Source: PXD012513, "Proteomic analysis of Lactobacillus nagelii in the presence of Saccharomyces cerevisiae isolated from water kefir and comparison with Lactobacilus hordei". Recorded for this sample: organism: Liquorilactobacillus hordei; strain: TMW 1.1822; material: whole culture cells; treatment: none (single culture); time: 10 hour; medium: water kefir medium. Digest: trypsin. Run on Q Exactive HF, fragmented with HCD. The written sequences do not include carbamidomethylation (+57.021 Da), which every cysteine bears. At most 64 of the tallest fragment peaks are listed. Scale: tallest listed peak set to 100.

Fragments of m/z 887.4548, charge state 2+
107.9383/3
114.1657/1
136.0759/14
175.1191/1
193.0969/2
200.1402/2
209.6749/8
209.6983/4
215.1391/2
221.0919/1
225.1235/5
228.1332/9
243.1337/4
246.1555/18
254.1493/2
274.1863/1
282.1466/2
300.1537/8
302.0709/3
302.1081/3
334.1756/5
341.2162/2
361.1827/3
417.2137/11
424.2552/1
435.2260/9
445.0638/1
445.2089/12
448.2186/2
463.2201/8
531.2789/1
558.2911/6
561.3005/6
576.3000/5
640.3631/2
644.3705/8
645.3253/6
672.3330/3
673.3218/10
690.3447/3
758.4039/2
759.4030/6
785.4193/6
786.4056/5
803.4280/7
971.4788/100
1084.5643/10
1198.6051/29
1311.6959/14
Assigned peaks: y1 175.1191, y2 246.1555, y3 361.1827, y6 644.3705, y7 759.4030, y9 971.4788, y10 1084.5643, y11 1198.6051, y12 1311.6959, b2 243.1337, b3 300.1537, b4 463.2201, b5 576.3000, b6 690.3447, b7 803.4280, b2-H2O 225.1235, b3-H2O 282.1466, b4-H2O 445.2089, b5-H2O 558.2911, b6-H2O 672.3330, b6-NH3 673.3218, b7-H2O 785.4193, b7-NH3 786.4056, a2 215.1391, a4 435.2260, internal GY-CO 193.0969, internal LN-CO 200.1402, internal GY 221.0919, internal LN 228.1332, internal LGY 334.1756, internal LNI 341.2162, internal GYLN 448.2186, Imm-Y 136.0759
Candidates, best first:
1. ELGYLNIPDDALVDAR - very strong, 99%
Modified residues: none; Formula: C78H124N20O27; Precursor error: +0.3 ppm; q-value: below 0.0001; Measured neutral mass: 1772.895 Da